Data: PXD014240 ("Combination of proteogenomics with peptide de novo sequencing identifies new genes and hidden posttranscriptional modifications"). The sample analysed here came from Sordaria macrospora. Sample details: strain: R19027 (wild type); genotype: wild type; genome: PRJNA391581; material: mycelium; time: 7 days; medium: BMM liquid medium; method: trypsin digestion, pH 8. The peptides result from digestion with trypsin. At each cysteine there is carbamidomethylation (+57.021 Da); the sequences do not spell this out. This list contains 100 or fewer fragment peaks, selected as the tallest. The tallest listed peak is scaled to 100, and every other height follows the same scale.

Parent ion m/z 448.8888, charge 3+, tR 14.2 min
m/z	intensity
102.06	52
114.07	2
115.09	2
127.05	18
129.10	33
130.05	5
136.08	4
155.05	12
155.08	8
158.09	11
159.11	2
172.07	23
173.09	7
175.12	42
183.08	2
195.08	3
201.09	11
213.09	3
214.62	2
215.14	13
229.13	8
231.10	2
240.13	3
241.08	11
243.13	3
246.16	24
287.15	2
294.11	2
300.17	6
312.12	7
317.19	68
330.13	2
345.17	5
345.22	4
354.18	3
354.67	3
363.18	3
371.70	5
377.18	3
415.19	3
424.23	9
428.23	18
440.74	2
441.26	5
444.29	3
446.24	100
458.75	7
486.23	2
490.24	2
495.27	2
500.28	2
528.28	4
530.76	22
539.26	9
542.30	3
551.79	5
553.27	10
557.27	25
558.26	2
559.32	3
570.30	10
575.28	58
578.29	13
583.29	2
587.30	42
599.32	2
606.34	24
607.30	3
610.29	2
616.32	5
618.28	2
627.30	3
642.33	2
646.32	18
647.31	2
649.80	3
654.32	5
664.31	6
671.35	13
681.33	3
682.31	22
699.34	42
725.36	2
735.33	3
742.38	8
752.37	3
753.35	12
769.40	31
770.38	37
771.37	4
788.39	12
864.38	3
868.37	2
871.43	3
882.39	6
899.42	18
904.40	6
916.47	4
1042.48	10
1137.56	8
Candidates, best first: {"GNLREEAEEAAR": "firm"}
Formula: C53H89N19O22 | Calculated monoisotopic mass: 1343.6430 Da | Backbone bonds with an ion: 10 of 11 | Protein: RRM domain-containing protein (SMACR_07818, A0A8S8ZTG4) | Position in protein: 161-172 | Order taken from the database: G1-N2
Peak annotations: 175.12 y1 | 246.16 y2 | 317.19 y3 | 446.24 y4 | 575.28 y5 | 646.32 y6 | 904.40 y8 | 530.76 y9(2+) | 587.30 y10(2+) | 172.07 b2 | 441.26 b4 | 570.30 b5 | 699.34 b6 | 770.38 b7 | 899.42 b8 | 158.09 y1-NH3 | 229.13 y2-NH3 | 300.17 y3-NH3 | 428.23 y4-H2O | 214.62 y4-H2O(2+) | 557.27 y5-H2O | 558.26 y5-NH3 | 1042.48 y9-H2O | 578.29 y10-H2O(2+) | 155.05 b2-NH3 | 424.23 b4-NH3 | 553.27 b5-NH3 | 681.33 b6-H2O | 682.31 b6-NH3 | 752.37 b7-H2O | 753.35 b7-NH3 | 377.18 b7-NH3(2+) | 882.39 b8-NH3 | 542.30 a5 | 671.35 a6 | 871.43 a8 | 173.09 EA-CO internal | 183.08 EA-H2O internal | 201.09 EA internal | 312.12 EEA-H2O internal | 330.13 EEA internal | 415.19 REE internal | 528.28 LREE internal | 102.06 imm E
Likely interfering peptide: LESVKNDDVAVR [z=3] - 243.13 b2 | 345.22 y3 | 444.29 y4 | 559.32 y5 | 788.39 y7